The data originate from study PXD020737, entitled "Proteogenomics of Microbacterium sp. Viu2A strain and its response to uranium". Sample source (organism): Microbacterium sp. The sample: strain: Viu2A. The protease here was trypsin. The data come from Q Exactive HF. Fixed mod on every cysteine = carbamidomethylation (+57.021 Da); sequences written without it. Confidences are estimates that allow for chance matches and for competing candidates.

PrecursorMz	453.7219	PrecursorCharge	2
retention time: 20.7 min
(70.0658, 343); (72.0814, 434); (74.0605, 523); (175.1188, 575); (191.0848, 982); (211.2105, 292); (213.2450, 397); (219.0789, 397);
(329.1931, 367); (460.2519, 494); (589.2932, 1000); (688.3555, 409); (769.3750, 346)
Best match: M[Oxidation]AVEAVDR (secure, 99%)
Formula: C36H63N11O14S | Calculated monoisotopic mass: 905.4277 Da | Matched intensity: 65% | Bonds covered: 4 of 7
Interpreted peaks: y(1) = 175.1188 | y(4) = 460.2519 | y(5) = 589.2932 | y(6) = 688.3555 | b(2) = 219.0789 | a(2) = 191.0848 | imm(V) = 72.0814